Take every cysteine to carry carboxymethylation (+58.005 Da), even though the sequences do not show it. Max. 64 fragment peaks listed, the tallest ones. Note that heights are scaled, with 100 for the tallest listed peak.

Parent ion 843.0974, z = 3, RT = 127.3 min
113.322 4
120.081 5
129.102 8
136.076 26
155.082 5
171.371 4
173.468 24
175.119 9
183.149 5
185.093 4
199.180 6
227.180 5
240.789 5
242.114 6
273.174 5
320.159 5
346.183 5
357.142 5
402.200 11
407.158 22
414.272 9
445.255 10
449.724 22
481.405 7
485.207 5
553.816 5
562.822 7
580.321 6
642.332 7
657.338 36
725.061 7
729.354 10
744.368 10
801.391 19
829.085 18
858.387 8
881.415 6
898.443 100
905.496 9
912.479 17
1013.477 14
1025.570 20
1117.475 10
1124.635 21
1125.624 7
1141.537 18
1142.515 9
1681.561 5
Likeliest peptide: AGQTLQAELLVVYGADPGSPDVNGR
Conf.: very strong, 99%
Mods: none
Elemental formula: C109H175N31O38
Calculated mass: 2526.2714 Da
Share of listed intensity explained: 65%
From protein: ARF GTPase-activating protein GIT1 (GIT1, Q9Y2X7)
Residues the ladder does not order: A1-L9, V12-Y13, G14-A15, P20-D21, N23-G24
Peak assignments: 175.12 = y1; 346.18 = y3; 445.26 = y4; 657.34 = y6; 744.37 = y7; 801.39 = y8; 898.44 = y9; 449.72 = y9^2; 1013.48 = y10; 1141.54 = y12; 912.48 = b9; 1025.57 = b10; 1124.64 = b11; 320.16 = y6-H2O^2; 881.42 = y9-NH3; 155.08 = PG internal; 185.09 = SP internal; 242.11 = PGS internal; 357.14 = DPGS internal; 407.16 = YGAD internal; 136.08 = imm. Y

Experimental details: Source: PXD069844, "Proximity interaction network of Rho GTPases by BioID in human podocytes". The sample was sourced from Homo sapiens. Recorded for this sample: material: immortalized podocytes, streptavidin pulldown; treatment: BioID bait Rac1; genotype: nucleotide-free mutant. Digest: trypsin. The mass spectrometer used for acquisition was Orbitrap Fusion.